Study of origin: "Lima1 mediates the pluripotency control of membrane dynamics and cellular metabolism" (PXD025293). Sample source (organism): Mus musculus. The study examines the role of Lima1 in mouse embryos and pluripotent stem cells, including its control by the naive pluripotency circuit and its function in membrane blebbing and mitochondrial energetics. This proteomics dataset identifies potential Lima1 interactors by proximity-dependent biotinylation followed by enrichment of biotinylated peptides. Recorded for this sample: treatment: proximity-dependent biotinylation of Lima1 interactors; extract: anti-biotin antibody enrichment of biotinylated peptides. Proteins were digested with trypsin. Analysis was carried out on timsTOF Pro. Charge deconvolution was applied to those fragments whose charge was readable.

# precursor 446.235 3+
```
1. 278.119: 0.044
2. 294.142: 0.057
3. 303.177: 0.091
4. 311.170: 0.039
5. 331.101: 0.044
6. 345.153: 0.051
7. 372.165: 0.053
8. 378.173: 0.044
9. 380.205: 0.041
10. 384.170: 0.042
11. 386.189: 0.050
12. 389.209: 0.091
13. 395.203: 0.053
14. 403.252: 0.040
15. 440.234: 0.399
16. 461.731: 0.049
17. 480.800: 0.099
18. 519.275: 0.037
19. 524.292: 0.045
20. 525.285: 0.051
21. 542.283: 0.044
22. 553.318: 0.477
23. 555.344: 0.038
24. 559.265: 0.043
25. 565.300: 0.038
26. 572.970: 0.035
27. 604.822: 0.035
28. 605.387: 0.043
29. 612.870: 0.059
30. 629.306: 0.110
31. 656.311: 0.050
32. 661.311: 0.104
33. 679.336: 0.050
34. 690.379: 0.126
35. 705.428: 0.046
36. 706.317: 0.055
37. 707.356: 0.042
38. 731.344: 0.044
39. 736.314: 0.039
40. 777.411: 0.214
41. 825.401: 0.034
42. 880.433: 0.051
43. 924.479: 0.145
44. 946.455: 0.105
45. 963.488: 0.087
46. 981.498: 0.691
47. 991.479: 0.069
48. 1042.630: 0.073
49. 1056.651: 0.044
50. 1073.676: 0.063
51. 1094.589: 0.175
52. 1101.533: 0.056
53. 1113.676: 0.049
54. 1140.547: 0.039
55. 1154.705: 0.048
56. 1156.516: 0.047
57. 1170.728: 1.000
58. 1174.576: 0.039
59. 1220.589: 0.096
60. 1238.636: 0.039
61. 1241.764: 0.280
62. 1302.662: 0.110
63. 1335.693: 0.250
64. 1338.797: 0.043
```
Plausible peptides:
  QNIGFSHLHQR (99%)
Formula: C58H89N21O16; Calculated monoisotopic mass: 1335.6796 Da; Explained intensity: 42%; Protein: Fanconi anemia group D2 protein homolog (Fancd2, Q80V62); Protein's organism: Mus musculus; Measured neutral mass: 1335.683 Da; Order not fixed by the main ion series: Q10-R11
Interpreted peaks: y2 303.177, int(FSH) 372.165, y6-H2O++ 380.205, y6++ 389.209, b4-H2O 395.203, y3 440.234, y4 553.318, y10++ 604.822, b6-H2O 629.306, y5 690.379, y6 777.411, b8-NH3 880.433, y7 924.479, y8-H2O 963.488, y8 981.498, y9 1094.589